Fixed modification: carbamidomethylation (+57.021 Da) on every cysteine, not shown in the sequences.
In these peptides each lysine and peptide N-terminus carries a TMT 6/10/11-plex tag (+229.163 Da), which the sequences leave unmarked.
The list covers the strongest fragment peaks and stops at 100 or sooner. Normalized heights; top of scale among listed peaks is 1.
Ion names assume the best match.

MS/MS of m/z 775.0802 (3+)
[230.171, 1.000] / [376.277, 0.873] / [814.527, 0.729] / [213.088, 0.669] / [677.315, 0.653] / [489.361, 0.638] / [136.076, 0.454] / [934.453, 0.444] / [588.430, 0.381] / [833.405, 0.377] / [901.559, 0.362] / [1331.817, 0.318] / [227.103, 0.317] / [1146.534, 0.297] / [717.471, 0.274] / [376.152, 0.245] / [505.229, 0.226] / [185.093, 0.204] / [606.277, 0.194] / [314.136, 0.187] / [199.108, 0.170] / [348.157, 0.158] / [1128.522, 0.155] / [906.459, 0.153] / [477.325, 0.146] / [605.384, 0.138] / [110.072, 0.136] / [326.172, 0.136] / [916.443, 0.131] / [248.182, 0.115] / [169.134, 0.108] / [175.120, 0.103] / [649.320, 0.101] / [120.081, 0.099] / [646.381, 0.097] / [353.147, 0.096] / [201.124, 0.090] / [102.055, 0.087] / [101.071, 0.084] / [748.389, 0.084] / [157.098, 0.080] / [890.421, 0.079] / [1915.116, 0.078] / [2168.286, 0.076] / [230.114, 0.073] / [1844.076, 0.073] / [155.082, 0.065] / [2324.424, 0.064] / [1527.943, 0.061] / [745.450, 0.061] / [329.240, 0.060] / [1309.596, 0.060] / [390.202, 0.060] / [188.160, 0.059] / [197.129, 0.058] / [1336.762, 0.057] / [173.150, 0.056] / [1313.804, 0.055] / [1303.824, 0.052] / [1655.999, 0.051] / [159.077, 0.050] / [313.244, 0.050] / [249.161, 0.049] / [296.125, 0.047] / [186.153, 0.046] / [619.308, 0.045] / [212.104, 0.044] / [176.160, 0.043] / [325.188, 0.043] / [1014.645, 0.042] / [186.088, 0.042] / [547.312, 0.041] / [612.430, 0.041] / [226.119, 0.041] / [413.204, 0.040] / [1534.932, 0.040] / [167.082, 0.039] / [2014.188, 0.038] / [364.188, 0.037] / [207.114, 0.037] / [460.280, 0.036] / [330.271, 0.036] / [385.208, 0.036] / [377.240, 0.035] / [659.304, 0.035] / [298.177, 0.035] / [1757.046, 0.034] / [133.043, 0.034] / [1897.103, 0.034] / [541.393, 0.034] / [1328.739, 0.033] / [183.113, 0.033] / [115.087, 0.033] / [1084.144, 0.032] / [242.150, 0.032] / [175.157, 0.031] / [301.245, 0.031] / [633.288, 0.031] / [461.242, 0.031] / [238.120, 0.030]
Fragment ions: y1 +K = 376.277; y2 +L = 489.361; y3 +V = 588.430; y4 +E = 717.471; y5 +P = 814.527; y6 +S = 901.559; y7 +I = 1014.645; b1 +C = 390.202; b2 +D = 505.229; b3 +T = 606.277; b4 +A = 677.315; b6 +VG = 833.405; b7 +T = 934.453; b9 +PD = 1146.534; b10 +Y = 1309.596; b4-H2O = 659.304; b7-H2O = 916.443; b9-H2O = 1128.522; a4 = 649.320; a7 = 906.459; internal-VG = 157.098; internal-GT = 159.077; internal-SP-H2O = 167.082; internal-IS-H2O = 183.113; internal-SP = 185.093; internal-TP = 199.108; internal-IS = 201.124; internal-PD = 213.088; internal-PE = 227.103; internal-TPD-H2O = 296.125; internal-ISP = 298.177; internal-TPD = 314.136; internal-PEV = 326.172; internal-YIS = 364.188; internal-PDY = 376.152; internal-SPEV = 413.204; internal-YISP = 461.242; imm. E = 102.055; imm. C(cam) = 133.043; imm. Y = 136.076; intact tag = 230.171
Candidate: CDTAVGTPDYISPEVLK
Reliability: very high
Modifications: only the fixed ones | Calculated mass: 2322.2183 Da | Intensity explained: 73% | Bonds covered: 14 of 16 | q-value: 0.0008 | Observed mass: 2322.219 Da

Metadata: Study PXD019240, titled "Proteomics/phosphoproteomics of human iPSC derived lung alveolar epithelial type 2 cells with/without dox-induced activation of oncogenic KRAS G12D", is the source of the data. Origin (species): Homo sapiens. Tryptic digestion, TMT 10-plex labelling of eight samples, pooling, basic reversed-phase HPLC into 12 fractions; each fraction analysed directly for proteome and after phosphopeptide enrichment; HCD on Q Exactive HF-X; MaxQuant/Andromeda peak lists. The sample: strain: iPSC line with NKX2-1 GFP and SFTPC tdTomato reporters; material: iPSC-derived alveolar epithelial type 2 cells; genotype: doxycycline-inducible KRAS G12D in AAVS1; extract: whole proteome; tmt mix: doxycycline vs vehicle. The proteins were cleaved with trypsin. Spectra from Q Exactive HF-X. Note that fragments of known charge are reported as if singly charged.